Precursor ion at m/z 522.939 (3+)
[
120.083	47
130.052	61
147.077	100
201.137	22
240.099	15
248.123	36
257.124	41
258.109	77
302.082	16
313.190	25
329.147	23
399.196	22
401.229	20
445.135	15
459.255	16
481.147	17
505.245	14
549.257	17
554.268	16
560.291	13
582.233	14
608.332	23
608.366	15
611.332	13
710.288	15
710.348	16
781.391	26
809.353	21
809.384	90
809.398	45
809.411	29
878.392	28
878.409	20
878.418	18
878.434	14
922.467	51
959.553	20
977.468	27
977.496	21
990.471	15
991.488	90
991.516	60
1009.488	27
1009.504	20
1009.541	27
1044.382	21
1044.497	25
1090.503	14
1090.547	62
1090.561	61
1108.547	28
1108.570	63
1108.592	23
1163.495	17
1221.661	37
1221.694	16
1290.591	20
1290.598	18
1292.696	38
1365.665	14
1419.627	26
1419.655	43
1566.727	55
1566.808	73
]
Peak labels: 147.077 [y1 +Q], 459.255 [y4 +LAQ], 809.384 [b8], 922.467 [b9 +I], 1009.488 [b10 +S], 505.245 [b10^2+], 1108.570 [b11 +V], 1221.661 [b12 +L], 611.332 [b12^2+], 1292.696 [b13 +A], 130.052 [y1-NH3], 257.124 [y2-H2O], 258.109 [y2-NH3], 329.147 [y3-NH3], 991.488 [b10-H2O], 1090.547 [b11-H2O], 781.391 [a8], 313.190 [internal LAQ]
Likeliest peptide: LSDEHAGVISVLAQQ
Match probability: 90%
Chemical formula: C67H111N19O24
Share of listed intensity explained: 42%
Cleavages seen: 7 of 14
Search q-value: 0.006
Protein match: Ragulator complex protein LAMTOR5 (LAMTOR5, O43504)
Position in protein: 37-51
Species: Homo sapiens
Stretches of unproven order: L1-V8

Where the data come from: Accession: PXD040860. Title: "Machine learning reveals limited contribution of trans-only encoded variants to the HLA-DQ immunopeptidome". Derived from Homo sapiens. Experimental condition: run type: fraction series; strain: IHW09090; material: HLA-homozygous B lymphoblastoid cells; medium: RPMI with 15% fetal bovine serum and sodium pyruvate; extract: HLA-DQ-bound peptides (SPVL3 antibody affinity eluate); fraction: RP-HPLC fraction 21. The peptides were measured without protease digestion. Run on TripleTOF 5600.